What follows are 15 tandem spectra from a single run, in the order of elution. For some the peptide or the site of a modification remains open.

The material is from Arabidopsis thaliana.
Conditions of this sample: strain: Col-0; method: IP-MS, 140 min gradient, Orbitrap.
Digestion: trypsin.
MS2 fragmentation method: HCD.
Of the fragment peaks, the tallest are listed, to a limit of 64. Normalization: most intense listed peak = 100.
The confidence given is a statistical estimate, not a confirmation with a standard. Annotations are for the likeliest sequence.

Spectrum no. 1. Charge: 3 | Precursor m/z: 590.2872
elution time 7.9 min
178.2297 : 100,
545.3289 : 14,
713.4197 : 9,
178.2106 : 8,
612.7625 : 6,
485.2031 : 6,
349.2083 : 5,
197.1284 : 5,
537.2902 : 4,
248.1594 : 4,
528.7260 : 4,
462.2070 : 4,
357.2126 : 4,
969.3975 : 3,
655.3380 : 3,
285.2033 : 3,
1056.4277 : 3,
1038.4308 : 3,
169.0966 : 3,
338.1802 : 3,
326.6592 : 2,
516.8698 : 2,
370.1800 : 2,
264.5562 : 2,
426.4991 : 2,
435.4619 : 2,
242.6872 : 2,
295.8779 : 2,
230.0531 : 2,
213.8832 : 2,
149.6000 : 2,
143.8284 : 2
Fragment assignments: 248.16 [y2], 349.21 [y3], 545.33 [y5], 713.42 [y7], 357.21 [y7²⁺], 285.20 [b2], 537.29 [b4], 326.66 [b5²⁺], 370.18 [b6²⁺], 969.40 [b8], 485.20 [b8²⁺], 1056.43 [b9], 528.73 [b9²⁺], 612.76 [b11²⁺], 1038.43 [b9-H2O]
Rank 1: RKHDDSS[Formyl]DSPAPVTTK - 0.65; RKHDDS[Formyl]SDSPAPVTTK - 0.20

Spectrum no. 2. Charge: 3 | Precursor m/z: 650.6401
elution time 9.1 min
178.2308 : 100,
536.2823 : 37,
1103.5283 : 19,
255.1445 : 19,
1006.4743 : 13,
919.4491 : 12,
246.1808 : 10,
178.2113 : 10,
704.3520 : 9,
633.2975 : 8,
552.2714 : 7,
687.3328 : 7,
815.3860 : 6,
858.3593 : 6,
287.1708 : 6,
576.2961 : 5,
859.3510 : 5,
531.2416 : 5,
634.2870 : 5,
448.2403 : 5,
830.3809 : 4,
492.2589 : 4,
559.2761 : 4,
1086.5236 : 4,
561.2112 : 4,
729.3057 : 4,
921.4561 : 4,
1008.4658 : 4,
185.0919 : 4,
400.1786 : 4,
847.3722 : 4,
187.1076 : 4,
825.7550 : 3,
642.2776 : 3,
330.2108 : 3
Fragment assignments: 246.18 [y2], 448.24 [y4], 576.30 [y5], 704.35 [y6], 919.45 [y8], 1006.47 [y9], 1103.53 [y10], 552.27 [y10²⁺], 287.17 [b2], 531.24 [b4], 847.37 [b7], 559.28 [y5-NH3], 687.33 [y6-NH3], 815.39 [y7-NH3], 1086.52 [y10-NH3], 729.31 [b6-NH3], 400.18 [int(PSSQ)]
Rank 1: [Carbamidomethyl]-TKEDSQTPSSQQQSDVK - 0.50; TK[Carbamidomethyl]EDSQTPSSQQQSDVK - 0.20

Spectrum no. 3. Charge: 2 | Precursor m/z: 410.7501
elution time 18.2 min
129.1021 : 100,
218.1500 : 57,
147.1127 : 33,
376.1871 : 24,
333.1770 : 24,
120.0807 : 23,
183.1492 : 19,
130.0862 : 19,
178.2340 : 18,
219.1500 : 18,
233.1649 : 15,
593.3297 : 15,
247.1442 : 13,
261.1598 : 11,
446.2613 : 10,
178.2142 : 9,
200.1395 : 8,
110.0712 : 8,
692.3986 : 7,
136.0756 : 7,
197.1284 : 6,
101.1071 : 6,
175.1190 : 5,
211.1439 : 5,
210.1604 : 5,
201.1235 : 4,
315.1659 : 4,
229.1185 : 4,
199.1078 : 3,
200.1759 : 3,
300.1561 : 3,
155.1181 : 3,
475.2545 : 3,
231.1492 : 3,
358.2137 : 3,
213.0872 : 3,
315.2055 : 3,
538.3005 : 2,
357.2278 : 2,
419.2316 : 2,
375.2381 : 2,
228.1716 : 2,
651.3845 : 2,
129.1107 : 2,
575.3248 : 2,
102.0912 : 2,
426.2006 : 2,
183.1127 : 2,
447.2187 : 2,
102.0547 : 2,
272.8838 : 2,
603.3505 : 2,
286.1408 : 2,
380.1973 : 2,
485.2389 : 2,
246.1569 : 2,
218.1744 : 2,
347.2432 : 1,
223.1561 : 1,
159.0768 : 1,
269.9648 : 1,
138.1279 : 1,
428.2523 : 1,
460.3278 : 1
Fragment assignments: 147.11 [y1], 218.15 [y2], 333.18 [y3], 446.26 [y4], 593.33 [y5], 692.40 [y6], 228.17 [b2], 375.24 [b3], 603.35 [b5], 129.10 [y1-H2O], 130.09 [y1-NH3], 200.14 [y2-H2O], 201.12 [y2-NH3], 315.17 [y3-H2O], 428.25 [y4-H2O], 575.32 [y5-H2O], 210.16 [b2-H2O], 211.14 [b2-NH3], 357.23 [b3-H2O], 358.21 [b3-NH3], 101.11 [a1], 200.18 [a2], 347.24 [a3], 219.15 [int(VF-CO)], 229.12 [int(LD)], 233.16 [int(FL-CO)], 247.14 [int(VF)], 261.16 [int(FL)], 300.16 [int(LDA)], 376.19 [int(FLD)], 475.25 [int(VFLD)], 120.08 [Imm-F]
Rank 1: KVFLDAK - 0.99
Share of listed intensity explained: 78%; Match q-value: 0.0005; Specificity: one end was not made by the enzyme

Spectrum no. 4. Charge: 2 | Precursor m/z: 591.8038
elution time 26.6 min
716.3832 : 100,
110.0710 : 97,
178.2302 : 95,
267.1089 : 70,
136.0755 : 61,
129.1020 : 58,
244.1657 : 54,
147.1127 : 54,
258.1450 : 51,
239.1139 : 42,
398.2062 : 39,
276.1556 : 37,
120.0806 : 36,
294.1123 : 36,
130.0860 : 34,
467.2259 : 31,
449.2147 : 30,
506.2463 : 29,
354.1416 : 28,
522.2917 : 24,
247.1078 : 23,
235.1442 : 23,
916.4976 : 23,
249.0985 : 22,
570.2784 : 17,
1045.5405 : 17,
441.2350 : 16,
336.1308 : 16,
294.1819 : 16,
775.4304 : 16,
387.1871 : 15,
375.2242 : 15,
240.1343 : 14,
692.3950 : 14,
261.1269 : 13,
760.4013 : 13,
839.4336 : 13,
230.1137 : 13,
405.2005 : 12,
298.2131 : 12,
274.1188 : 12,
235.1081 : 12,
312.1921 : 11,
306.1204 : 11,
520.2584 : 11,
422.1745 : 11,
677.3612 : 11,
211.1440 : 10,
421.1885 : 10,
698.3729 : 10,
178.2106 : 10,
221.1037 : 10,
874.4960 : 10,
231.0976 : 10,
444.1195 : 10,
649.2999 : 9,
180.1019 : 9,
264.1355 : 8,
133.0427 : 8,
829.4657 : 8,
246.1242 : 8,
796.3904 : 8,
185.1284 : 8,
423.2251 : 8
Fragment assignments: 147.11 [y1], 276.16 [y2], 405.20 [y3], 506.25 [y4], 716.38 [y6], 829.47 [y7], 916.50 [y8], 1045.54 [y9], 267.11 [b2], 354.14 [b3], 467.23 [b4], 677.36 [b6], 129.10 [y1-H2O], 130.09 [y1-NH3], 258.15 [y2-H2O], 387.19 [y3-H2O], 698.37 [y6-H2O], 249.10 [b2-H2O], 336.13 [b3-H2O], 449.21 [b4-H2O], 760.40 [b7-H2O], 239.11 [a2], 211.14 [int(IP)], 231.10 [int(TE)], 294.18 [int(PLT-H2O)], 312.19 [int(PLT)], 441.24 [int(PLTE)], 570.28 [int(PLTEE)], 110.07 [Imm-H]
Rank 1: HESIPLTEEK - 0.99
Share of listed intensity explained: 57%; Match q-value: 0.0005; Specificity: one end was not made by the enzyme

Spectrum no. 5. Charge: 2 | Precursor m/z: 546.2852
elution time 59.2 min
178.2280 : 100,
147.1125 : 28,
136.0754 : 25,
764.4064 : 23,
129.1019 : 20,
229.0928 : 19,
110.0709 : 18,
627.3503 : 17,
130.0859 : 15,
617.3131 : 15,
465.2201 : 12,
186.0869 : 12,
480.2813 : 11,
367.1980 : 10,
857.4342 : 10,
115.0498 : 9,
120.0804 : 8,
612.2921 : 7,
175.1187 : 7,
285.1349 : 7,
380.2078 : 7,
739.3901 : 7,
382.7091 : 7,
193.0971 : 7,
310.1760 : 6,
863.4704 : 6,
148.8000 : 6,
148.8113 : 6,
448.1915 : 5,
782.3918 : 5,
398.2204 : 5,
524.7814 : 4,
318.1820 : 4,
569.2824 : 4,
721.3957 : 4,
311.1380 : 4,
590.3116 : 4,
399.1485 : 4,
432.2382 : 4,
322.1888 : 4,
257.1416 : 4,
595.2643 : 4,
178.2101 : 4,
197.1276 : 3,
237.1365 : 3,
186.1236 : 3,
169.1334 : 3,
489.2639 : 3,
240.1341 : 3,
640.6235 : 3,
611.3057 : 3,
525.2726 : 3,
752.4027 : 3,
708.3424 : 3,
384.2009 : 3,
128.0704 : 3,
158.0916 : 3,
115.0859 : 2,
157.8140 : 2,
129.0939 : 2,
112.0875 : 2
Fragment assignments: 147.11 [y1], 310.18 [y2], 367.20 [y3], 480.28 [y4], 627.35 [y5], 764.41 [y6], 382.71 [y6²⁺], 863.47 [y7], 432.24 [y7²⁺], 489.26 [y8²⁺], 115.05 [b1], 229.09 [b2], 465.22 [b4], 612.29 [b5], 782.39 [b7], 129.10 [y1-H2O], 130.09 [y1-NH3], 311.14 [b3-NH3], 448.19 [b4-NH3], 595.26 [b5-NH3], 708.34 [b6-NH3], 237.14 [int(VH)], 257.14 [int(HF-CO)], 285.13 [int(HF)], 318.18 [int(FIG)], 384.20 [int(VHF)], 398.22 [int(HFI)], 110.07 [Imm-H], 120.08 [Imm-F], 136.08 [Imm-Y]
Rank 1: [Carbamyl]-ANVHFIGYK - 0.85
Share of listed intensity explained: 55%; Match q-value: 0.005

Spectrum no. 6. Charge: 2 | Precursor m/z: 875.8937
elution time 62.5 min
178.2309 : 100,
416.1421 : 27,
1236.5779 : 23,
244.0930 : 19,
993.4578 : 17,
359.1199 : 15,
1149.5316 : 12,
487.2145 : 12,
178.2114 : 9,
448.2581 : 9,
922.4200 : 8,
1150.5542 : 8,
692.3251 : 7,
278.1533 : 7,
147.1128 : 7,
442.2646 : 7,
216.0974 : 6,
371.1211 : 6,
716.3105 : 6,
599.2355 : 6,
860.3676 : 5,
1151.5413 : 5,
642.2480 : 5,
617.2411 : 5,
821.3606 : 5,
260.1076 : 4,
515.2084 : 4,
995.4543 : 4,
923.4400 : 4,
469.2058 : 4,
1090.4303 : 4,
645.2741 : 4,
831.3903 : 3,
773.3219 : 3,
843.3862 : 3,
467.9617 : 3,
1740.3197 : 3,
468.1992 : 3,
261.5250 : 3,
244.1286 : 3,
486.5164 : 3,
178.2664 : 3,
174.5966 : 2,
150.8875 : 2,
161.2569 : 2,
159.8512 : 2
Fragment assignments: 147.11 [y1], 278.15 [y2], 448.26 [y4], 692.33 [y6], 922.42 [y8], 993.46 [y9], 1236.58 [y12], 244.09 [b2], 359.12 [b3], 416.14 [b4], 515.21 [b5], 216.10 [a2], 487.21 [a5], 244.13 [int(GVS)]
Rank 1: [Carbamidomethyl]-ADDGVSGVATEEDAVMK - 0.70

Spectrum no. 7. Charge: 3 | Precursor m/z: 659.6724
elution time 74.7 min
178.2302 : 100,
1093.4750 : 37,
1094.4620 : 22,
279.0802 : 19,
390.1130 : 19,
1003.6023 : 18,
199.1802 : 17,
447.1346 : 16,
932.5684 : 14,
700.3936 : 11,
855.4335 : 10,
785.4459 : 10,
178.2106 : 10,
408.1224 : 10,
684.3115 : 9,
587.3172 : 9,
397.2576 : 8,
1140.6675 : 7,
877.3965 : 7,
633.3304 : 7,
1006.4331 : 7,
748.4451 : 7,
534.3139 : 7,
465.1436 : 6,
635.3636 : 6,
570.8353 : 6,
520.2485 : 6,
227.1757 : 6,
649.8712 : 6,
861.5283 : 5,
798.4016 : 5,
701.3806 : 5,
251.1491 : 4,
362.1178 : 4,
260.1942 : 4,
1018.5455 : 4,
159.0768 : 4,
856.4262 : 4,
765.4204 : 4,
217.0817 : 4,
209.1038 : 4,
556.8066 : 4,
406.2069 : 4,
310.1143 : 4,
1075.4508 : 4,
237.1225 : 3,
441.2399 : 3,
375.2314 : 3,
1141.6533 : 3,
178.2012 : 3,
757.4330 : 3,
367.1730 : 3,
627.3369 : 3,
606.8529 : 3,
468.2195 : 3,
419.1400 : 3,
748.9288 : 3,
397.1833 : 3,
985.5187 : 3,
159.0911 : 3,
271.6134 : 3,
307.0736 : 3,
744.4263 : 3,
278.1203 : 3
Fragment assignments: 260.19 [y2], 397.26 [y3], 534.31 [y4], 635.36 [y5], 748.45 [y6], 861.53 [y7], 932.57 [y8], 1003.60 [y9], 1140.67 [y10], 570.84 [y10²⁺], 649.87 [y12²⁺], 700.39 [y13²⁺], 785.45 [y15²⁺], 307.07 [b2], 408.12 [b3], 465.14 [b4], 390.11 [b3-H2O], 447.13 [b4-H2O], 279.08 [a2], 367.17 [int(SAHA)], 397.18 [int(TSAH)]
Rank 1: C[Pyro-carbamidomethyl]YTGLTSAHAALLTHHLK - 0.75

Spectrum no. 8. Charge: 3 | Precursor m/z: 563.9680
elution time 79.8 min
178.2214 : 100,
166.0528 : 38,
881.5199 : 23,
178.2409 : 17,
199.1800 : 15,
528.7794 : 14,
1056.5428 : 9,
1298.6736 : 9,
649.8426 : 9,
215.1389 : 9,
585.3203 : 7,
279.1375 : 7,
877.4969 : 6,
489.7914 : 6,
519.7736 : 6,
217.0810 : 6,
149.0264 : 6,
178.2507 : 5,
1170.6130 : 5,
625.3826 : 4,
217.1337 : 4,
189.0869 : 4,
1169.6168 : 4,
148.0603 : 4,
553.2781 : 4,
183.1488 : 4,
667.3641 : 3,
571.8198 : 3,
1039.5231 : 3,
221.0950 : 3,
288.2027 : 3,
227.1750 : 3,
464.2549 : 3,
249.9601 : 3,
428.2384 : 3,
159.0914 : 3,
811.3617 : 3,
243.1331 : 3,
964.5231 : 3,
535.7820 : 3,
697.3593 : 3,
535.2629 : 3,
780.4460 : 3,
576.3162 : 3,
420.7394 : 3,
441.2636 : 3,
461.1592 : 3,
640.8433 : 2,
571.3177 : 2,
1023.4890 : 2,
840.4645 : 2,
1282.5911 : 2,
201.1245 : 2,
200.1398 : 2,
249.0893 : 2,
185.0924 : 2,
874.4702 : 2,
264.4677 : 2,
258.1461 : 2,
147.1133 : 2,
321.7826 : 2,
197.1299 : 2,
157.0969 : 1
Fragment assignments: 166.05 [y1], 279.14 [y2], 625.38 [b5], 840.46 [b7], 420.74 [b7²⁺], 464.25 [b8²⁺], 1056.54 [b9], 528.78 [b9²⁺], 1169.62 [b10], 585.32 [b10²⁺], 1298.67 [b11], 649.84 [b11²⁺], 215.14 [y2-CH4SO], 1039.52 [b9-NH3], 519.77 [b9-H2O²⁺], 576.32 [b10-H2O²⁺], 640.84 [b11-H2O²⁺], 1170.61 [b10 M+1]
Rank 1: KFIVHNTSELELLM[Oxidation] - 0.99
Share of listed intensity explained: 33%; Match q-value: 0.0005; Source protein: Large ribosomal subunit protein eL32y (RPL32B, Q9FHG2); Specificity: one end was not made by the enzyme

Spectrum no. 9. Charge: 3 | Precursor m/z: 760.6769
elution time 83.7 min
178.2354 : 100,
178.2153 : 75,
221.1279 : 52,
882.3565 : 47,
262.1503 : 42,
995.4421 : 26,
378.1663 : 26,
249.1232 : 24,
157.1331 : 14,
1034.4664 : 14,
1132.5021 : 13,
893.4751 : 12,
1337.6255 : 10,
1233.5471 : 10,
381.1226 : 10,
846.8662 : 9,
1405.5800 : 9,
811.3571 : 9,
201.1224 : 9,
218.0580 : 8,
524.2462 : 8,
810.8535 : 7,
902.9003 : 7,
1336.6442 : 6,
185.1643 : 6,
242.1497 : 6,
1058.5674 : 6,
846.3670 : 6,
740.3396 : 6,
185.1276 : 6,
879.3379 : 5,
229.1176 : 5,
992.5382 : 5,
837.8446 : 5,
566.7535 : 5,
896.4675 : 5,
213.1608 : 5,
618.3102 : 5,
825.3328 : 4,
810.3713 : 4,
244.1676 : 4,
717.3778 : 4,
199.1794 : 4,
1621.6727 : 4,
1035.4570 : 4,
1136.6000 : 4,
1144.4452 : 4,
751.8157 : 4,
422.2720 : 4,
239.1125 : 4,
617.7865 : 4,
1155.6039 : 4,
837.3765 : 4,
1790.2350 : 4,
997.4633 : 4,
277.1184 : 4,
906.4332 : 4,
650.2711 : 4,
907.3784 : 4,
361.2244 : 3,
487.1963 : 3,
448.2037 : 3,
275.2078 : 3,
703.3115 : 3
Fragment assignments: 275.21 [y2], 422.27 [y3], 893.48 [y8], 992.54 [y9], 1155.60 [y10], 218.06 [b2], 381.12 [b3], 879.34 [b9]
Rank 1: C[Carbamidomethyl]GYAADPSGMNYVGDVEAFKK via the M+1 peak - 0.85
Share of listed intensity explained: 7%; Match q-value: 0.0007

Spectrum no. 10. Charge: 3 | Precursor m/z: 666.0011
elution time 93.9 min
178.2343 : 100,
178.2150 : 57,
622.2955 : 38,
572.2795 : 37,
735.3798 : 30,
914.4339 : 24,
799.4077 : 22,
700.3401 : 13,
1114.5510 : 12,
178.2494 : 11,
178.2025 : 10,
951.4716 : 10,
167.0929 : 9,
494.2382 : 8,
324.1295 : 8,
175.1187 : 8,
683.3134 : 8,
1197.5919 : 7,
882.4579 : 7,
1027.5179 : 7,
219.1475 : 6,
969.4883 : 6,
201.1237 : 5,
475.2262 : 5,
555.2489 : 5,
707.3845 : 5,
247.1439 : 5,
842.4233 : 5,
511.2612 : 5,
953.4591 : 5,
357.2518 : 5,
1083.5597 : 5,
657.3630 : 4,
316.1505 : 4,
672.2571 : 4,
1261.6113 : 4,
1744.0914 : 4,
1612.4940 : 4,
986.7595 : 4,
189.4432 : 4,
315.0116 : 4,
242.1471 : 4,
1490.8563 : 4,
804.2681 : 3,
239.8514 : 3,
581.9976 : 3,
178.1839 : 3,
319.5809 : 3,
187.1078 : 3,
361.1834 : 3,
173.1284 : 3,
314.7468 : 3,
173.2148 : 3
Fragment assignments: 175.12 [y1], 361.18 [y3], 475.23 [y4], 572.28 [y5], 700.34 [y6], 799.41 [y7], 914.43 [y8], 1027.52 [y9], 1114.55 [y10], 1261.61 [y11], 324.13 [b2], 494.24 [b4], 622.30 [b5], 735.38 [b6], 969.49 [b8], 1197.59 [b10], 555.25 [y5-NH3], 683.31 [y6-NH3], 951.47 [b8-H2O], 167.09 [a1], 707.38 [a6], 173.13 [int(SI-CO)], 201.12 [int(SI)], 316.15 [int(SID)]
Rank 1: [Carbamidomethyl]-HEGLQIFSIDVQPNGER - 0.45; H[Carbamidomethyl]EGLQIFSIDVQPNGER - 0.25

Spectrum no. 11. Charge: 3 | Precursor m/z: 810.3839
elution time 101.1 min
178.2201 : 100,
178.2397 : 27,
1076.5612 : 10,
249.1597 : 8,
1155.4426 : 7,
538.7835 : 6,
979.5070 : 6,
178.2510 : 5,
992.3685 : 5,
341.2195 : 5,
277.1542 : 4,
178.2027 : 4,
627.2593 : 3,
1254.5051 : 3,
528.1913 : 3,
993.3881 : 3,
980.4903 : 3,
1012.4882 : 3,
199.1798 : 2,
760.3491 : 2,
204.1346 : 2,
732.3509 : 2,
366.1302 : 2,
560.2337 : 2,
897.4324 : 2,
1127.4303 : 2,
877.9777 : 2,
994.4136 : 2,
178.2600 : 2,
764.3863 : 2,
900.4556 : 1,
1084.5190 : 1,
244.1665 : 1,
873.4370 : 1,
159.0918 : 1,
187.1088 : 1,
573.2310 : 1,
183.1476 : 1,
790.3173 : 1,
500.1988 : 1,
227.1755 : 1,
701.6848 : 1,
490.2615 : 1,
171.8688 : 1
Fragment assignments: 204.13 [y2], 979.51 [y9], 490.26 [y9²⁺], 1076.56 [y10], 538.78 [y10²⁺], 528.19 [b4], 627.26 [b5], 790.32 [b6], 992.37 [b8], 1155.44 [b9], 1254.51 [b10], 187.11 [y2-NH3], 366.13 [int(YSD)], 560.23 [int(PPSYD)]
Rank 1: [Carbamidomethyl]-MDSHVYSDYVVPPSYDSLLGK - 0.30; MDSH[Carbamidomethyl]VYSDYVVPPSYDSLLGK - 0.05

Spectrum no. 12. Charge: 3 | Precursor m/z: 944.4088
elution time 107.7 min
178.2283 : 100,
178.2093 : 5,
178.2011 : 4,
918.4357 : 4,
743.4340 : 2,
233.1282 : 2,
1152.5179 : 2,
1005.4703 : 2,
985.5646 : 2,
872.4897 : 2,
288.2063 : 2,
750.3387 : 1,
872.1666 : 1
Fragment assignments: 750.34 [y6], 918.44 [y8], 1005.47 [y9], 1152.52 [y10]
Rank 1: FSAYDNHGSYEFPYFSPAMDETVR via the M+1 peak - 0.60

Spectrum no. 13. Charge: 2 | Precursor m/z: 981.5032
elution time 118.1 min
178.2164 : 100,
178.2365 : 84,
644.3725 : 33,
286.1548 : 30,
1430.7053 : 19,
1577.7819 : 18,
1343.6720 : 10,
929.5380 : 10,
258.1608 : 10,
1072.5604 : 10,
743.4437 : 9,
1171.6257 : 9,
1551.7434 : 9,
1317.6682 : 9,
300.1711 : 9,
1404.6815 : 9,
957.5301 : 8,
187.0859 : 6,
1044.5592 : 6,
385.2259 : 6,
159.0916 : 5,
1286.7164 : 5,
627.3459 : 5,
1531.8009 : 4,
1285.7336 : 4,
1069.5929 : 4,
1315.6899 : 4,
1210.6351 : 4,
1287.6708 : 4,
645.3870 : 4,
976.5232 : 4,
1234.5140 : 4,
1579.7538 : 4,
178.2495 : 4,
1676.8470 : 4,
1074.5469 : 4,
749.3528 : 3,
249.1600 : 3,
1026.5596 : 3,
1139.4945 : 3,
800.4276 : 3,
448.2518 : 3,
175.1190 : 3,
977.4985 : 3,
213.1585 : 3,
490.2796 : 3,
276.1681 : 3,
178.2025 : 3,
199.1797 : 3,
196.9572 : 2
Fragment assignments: 175.12 [y1], 276.17 [y2], 448.25 [y4], 644.37 [y6], 743.44 [y7], 957.53 [y9], 1072.56 [y10], 1171.63 [y11], 1343.67 [y13], 1430.71 [y14], 1577.78 [y15], 1676.85 [y16], 286.15 [b2], 385.23 [b3], 627.35 [y6-NH3], 258.16 [a2], 159.09 [Imm-W]
Rank 1: VWVFSGDVDS[Formyl]VVPVTATR - 0.75

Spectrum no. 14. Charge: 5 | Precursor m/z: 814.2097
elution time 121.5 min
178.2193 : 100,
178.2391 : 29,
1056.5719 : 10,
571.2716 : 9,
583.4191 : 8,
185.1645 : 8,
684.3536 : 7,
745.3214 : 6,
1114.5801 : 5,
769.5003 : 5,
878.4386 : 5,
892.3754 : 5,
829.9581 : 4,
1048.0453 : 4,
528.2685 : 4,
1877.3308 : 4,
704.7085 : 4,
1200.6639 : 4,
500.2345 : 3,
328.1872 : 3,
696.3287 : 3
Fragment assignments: 583.42 [y5], 769.50 [y6], 1200.66 [y10], 745.32 [b14²⁺], 892.38 [b16²⁺]
Rank 1: KQDKTENDAADTGDYMIKPQSFTPAIDTSQWPILLK via the M+1 peak - 0.60

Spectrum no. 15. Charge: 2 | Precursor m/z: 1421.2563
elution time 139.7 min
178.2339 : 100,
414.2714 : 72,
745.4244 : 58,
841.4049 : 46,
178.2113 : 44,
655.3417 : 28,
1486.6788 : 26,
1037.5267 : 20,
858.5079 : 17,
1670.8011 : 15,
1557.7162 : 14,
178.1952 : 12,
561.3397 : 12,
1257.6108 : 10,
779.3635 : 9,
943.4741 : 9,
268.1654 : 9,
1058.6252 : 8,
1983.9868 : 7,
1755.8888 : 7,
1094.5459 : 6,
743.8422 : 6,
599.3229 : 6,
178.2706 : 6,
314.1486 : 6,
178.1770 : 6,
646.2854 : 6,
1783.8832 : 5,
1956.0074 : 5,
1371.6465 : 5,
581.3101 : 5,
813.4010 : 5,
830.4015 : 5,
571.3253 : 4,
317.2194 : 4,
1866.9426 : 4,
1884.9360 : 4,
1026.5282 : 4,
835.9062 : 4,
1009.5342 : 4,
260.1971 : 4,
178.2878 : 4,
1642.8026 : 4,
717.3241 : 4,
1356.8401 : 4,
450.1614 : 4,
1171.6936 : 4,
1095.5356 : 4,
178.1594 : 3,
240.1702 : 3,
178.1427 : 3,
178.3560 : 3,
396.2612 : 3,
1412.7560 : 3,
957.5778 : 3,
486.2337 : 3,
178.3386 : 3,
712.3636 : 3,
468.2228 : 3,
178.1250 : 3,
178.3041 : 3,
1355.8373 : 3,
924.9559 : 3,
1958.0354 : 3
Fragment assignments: 260.20 [y2], 317.22 [y3], 414.27 [y4], 561.34 [y5], 745.42 [y7], 858.51 [y8], 957.58 [y9], 1058.63 [y10], 1355.84 [y13], 655.34 [b5], 712.36 [b6], 841.40 [b7], 1037.53 [b9], 1094.55 [b10], 1257.61 [b11], 1371.65 [b12], 1486.68 [b13], 743.84 [b13²⁺], 1557.72 [b14], 779.36 [b14²⁺], 1670.80 [b15], 835.91 [b15²⁺], 1783.88 [b16], 1884.94 [b17], 1983.99 [b18], 396.26 [y4-H2O], 1009.53 [a9], 1642.80 [a15], 1755.89 [a16], 1956.01 [a18], 268.17 [int(PGI)], 450.16 [int(GYND)], 486.23 [int(PSFPG)], 599.32 [int(PSFPGI)], 646.29 [int(PVGYND)], 1356.84 [y13 M+1]
Rank 1: [Formyl]-ILREDGEPVGYNDALITVLPSFPGIK - 0.55